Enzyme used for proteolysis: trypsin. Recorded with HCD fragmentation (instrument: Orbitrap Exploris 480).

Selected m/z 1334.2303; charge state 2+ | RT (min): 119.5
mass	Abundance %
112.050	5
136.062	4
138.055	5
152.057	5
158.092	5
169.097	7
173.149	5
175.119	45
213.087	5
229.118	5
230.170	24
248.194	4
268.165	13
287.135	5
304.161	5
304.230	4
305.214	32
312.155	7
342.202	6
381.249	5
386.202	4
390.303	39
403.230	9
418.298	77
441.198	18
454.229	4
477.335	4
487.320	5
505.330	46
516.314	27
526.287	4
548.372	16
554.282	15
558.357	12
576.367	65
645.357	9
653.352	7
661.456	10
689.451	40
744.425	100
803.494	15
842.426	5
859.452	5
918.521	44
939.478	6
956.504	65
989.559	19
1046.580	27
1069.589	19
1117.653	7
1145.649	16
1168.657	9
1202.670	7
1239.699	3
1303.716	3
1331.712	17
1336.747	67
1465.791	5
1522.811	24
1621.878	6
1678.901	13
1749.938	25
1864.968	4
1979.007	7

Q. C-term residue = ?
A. R, that is, arginine.

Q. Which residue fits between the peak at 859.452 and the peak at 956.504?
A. The separation is 97.052, consistent with proline (P) at residue mass 97.053.

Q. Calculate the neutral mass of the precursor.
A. Applying (m/z − 1.00728) × 2 yields 2666.446 Da.

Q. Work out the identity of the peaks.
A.
y(1)-NH3	158.092
int. PA	169.097
y(1)	175.119
int. PD	213.087
int. VE	229.118
int. PAV	268.165
y(2)-NH3	287.135
y(2)	304.161
whole tag	305.214
int. PDV	312.155
int. VEI	342.202
int. PAVI	381.249
y(3)-NH3	386.202
a(1)	390.303
y(3)	403.230
b(1)	418.298
int. PDVE	441.198
a(2)	477.335
b(2)-H2O	487.320
b(2)	505.330
y(4)	516.314
a(3)	548.372
int. PDVEI	554.282
b(3)-H2O	558.357
b(3)	576.367
y(5)	645.357
int. PDVEIV	653.352
a(4)	661.456
b(4)	689.451
y(6)	744.425
b(5)	803.494
y(7)-NH3	842.426
y(7)	859.452
b(6)	918.521
y(8)-NH3	939.478
y(8)	956.504
b(7)	989.559
b(8)	1046.580
y(9)	1069.589
a(9)	1117.653
b(9)	1145.649
y(10)	1168.657
b(10)	1202.670
y(11)	1239.699
a(11)	1303.716
b(11)	1331.712
y(12)	1336.747
y(13)	1465.791
y(14)	1522.811
y(15)	1621.878
y(16)	1678.901
y(17)	1749.938
y(18)	1864.968
y(19)	1979.007

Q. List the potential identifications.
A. [TMTpro]-ISAINDAGVGEPAVIPDVEIVER
Est. probability: 99%

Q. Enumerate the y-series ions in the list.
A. y1, y2, y3, y4, y5, y6, y7, y8, y9, y10, y11, y12, y13, y14, y15, y16, y17, y18 and y19.